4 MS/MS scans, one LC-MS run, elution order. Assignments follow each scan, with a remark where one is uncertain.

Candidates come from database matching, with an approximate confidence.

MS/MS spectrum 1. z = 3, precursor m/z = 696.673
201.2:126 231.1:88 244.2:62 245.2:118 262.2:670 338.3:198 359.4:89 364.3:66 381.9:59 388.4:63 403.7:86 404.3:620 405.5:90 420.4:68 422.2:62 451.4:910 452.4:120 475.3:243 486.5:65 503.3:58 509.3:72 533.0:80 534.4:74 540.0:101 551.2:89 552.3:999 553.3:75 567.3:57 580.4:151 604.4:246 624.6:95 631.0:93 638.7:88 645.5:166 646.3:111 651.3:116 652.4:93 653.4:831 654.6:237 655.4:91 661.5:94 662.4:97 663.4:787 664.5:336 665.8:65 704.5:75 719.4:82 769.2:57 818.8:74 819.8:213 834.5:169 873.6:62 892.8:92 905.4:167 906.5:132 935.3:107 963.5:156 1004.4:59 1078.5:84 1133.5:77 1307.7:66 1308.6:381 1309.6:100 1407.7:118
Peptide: [iTRAQ8plex]-VAEDDEDDDVETK[iTRAQ8plex]
Conf.: firm
Observed mass: 2086.997 Da
Fragment assignments: y2 = 552.3 | y1 = 451.4 | b1 = 404.3 | b9 = 1308.6 | b3 = 604.4 | b2 = 475.3 | b12 2+ = 819.8 | b5 = 834.5 | b6 = 963.5 | y1 iso1 = 452.4 | b10 = 1407.7 | b7 2+ = 540.0 | b9 iso1 = 1309.6 | b1 iso1 = 405.5 | b7 = 1078.5 | b4 = 719.4 | b10 2+ = 704.5 | y2 iso1 = 553.3 | y2-H2O = 534.4

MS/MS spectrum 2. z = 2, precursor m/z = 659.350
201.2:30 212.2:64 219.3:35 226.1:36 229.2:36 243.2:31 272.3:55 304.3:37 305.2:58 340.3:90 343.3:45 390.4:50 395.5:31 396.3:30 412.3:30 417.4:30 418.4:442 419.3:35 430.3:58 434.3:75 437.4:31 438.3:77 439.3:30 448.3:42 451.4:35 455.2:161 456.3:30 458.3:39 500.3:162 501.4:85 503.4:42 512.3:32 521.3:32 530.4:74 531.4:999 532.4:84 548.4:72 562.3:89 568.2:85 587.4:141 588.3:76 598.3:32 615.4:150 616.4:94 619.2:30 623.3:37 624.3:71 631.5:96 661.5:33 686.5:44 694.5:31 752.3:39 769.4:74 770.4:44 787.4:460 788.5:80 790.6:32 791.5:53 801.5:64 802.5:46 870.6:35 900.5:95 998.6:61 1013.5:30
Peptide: [iTRAQ8plex]-LIQPNQDGE
Conf.: speculative
Observed mass: 1316.685 Da
Fragment assignments: b2 = 531.4 | y7 = 787.4 | b1 = 418.4 | a3 = 631.5 | y8 = 900.5 | y5 = 562.3 | b2 iso1 = 532.4 | y7 iso1 = 788.5 | y7-H2O = 769.4 | b6 = 998.6 | y4-H2O = 430.3 | a1 = 390.4 | y4 = 448.3 | a2 = 503.4 | b1 iso1 = 419.3 | b5 = 870.6

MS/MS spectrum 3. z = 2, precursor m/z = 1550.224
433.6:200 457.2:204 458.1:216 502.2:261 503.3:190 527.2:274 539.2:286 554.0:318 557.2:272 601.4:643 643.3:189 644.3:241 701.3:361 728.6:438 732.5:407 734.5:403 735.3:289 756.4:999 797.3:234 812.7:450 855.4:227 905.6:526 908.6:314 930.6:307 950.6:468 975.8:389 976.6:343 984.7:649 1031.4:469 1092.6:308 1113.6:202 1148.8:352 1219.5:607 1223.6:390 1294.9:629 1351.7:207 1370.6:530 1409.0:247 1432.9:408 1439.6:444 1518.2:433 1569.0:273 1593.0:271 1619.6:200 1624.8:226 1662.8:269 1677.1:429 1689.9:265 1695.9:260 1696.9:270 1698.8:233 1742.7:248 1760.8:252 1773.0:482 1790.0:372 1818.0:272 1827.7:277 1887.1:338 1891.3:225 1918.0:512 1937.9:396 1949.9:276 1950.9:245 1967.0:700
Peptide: [Acetyl]-DDDIAALVVDNGSGM[Oxidation]C[Carbamidomethyl]K[iTRAQ8plex]AGFAGDDAPR
Conf.: good
Protein: Actin, cytoplasmic 1 (Actb, P60711) | Protein positions: 2-28 | Observed mass: 3098.433 Da
Fragment assignments: b7 = 756.4 | y9 = 905.6 | y14 = 1773.0 | b12-NH3 = 1223.6 | y7 = 701.3 | y15 2+ = 930.6 | y12 = 1569.0 | y11 = 1409.0 | y13-NH3 = 1698.8 | b8 = 855.4 | y4 = 458.1 | b6 = 643.3

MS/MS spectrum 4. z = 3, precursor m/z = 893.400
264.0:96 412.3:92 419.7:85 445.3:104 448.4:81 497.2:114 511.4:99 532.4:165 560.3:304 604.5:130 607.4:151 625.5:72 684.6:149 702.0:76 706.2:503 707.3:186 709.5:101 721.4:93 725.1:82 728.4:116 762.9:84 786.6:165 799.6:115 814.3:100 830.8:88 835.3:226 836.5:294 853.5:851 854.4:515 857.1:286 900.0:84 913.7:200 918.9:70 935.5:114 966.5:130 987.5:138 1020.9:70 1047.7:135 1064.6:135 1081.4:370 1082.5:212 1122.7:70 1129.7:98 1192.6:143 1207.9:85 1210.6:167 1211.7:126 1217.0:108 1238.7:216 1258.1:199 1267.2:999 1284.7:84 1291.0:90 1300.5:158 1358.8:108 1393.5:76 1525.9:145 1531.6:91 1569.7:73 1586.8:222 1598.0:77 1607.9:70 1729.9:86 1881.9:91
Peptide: [iTRAQ8plex]-AVHADFFNDFEDLFDDDDVQ
Conf.: good
Observed mass: 2677.178 Da
Fragment assignments: y7 = 853.5 | y7 iso1 = 854.4 | y6 = 706.2 | y9 = 1081.4 | y7-NH3 = 836.5 | b12 2+ = 857.1 | y13 = 1586.8 | y9 iso1 = 1082.5 | b13 2+ = 913.7 | y6 iso1 = 707.3 | y10 = 1210.6 | y10-H2O = 1192.6 | y9-NH3 = 1064.6 | y8 = 966.5 | y10 iso1 = 1211.7 | b11 2+ = 799.6 | b18 2+ = 1217.0 | b11 = 1598.0 | y13-NH3 = 1569.7

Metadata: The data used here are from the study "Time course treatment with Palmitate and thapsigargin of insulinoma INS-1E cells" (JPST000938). organism=Rattus rattus. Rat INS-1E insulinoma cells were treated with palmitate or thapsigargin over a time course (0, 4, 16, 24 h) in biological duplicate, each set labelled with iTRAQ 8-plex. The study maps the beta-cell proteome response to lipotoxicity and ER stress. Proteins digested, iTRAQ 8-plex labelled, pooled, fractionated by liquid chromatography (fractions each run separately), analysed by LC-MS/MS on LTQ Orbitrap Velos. The sample: material: INS-1E insulinoma cells; strain: INS-1E. The protease here was trypsin. Acquired on LTQ Orbitrap Velos with CID. Fragment m/z values are accurate only to about 0.5.